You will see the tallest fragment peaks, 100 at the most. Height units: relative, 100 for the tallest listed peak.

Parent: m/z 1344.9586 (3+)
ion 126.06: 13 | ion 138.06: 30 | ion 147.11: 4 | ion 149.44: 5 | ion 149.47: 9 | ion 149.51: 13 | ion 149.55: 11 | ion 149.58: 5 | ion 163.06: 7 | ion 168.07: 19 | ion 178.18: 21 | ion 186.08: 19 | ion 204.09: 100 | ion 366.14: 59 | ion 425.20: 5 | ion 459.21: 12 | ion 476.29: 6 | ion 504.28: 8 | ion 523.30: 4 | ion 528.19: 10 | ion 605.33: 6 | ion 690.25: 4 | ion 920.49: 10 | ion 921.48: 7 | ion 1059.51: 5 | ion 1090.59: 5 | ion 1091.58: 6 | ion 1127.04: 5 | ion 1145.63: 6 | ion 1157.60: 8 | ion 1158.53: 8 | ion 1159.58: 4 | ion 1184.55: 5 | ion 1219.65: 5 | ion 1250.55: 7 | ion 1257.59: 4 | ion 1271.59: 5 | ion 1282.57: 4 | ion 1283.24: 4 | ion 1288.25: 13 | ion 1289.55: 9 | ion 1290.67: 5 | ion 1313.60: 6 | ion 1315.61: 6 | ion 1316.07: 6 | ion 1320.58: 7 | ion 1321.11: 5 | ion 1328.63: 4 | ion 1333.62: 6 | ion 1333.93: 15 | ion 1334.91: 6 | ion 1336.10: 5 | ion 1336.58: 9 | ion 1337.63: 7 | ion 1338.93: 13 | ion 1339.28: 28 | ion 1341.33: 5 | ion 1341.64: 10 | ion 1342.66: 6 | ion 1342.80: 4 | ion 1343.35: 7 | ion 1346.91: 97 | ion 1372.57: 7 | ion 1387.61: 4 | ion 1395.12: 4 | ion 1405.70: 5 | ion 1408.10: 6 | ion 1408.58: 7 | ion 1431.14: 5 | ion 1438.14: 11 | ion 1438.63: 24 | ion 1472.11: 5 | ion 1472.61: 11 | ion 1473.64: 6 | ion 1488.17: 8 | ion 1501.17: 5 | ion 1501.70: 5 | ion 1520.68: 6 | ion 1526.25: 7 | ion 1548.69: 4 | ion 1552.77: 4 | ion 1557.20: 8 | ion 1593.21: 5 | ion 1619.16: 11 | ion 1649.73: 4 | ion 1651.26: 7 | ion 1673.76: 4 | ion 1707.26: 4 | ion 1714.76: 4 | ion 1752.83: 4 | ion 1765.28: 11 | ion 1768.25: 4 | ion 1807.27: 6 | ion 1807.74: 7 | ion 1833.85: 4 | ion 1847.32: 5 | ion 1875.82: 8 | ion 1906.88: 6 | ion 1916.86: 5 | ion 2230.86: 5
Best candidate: GILGYTEDQ[Ammonia-loss]VVSC[Carbamidomethyl]DFNSNSHSSTFDAGAGIALNDNFVK
Est. probability: 35%
Alternatives: nothing close
Annotated peaks: 147.11 y1, 920.49 y8, 1090.59 y10, 1438.14 y27^2, 1714.76 y32^2, 1765.28 y33^2, 1250.55 y35^3, 1288.25 y36^3, 504.28 b5, 605.33 b6, 1059.51 b10, 1520.68 b14, 1372.57 b25^2, 1408.10 b26^2, 1472.11 b28^2, 1557.20 b30^2, 1387.61 b13-H2O, 1649.73 b15-H2O, 476.29 a5, 1338.93 precursor-H2O^3, 1339.28 precursor-NH3^3, 1438.63 y27^2 iso1, 1472.61 b28^2 iso1

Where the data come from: The sample: organism: Mus musculus; material: brain; treatment: sialidase. Digested with trypsin. MS/MS on Orbitrap Fusion Lumos, fragmentation by HCD.